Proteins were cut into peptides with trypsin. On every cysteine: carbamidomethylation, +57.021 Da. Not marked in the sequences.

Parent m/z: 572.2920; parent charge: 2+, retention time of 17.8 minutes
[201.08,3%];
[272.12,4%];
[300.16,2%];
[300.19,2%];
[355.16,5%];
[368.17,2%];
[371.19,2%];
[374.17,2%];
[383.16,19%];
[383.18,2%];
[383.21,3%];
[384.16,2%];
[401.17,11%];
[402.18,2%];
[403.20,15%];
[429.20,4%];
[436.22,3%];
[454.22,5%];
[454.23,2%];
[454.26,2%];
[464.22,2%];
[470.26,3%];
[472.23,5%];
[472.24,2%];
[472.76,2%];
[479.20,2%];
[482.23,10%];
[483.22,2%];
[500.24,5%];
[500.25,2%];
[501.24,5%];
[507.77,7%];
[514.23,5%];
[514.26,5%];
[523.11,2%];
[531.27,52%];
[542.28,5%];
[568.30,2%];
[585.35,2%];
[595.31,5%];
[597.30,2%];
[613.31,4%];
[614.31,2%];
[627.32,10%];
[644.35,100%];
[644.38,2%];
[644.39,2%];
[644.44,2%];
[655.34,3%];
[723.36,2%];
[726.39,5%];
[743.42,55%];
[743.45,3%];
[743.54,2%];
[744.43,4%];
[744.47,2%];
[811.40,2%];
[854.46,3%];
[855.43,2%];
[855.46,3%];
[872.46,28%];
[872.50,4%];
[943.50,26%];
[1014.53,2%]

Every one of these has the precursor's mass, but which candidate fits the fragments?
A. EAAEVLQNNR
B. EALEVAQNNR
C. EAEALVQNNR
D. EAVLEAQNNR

EAAEVLQNNR, labeled A. In terms of matched b and y ions, the counts are 15 for A, 10 for B, 12 for C and 11 for D.

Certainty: 99%
Peak labels: y3 at 403.20, y4 at 531.27, y5 at 644.35, y6 at 743.42, y7 at 872.46, y8 at 943.50, y8++ at 472.24, y9 at 1014.53, y9++ at 507.77, b2 at 201.08, b3 at 272.12, b4 at 401.17, b5 at 500.24, b6 at 613.31, b8 at 855.43, y4-NH3 at 514.23, y5-NH3 at 627.32, y6-NH3 at 726.39, y7-H2O at 854.46, b4-H2O at 383.16, b5-H2O at 482.23, b6-H2O at 595.31, b7-H2O at 723.36, internal AEV at 300.16, internal AAEV at 371.19, internal EVLQ at 470.26, y7-H2O iso1 at 855.46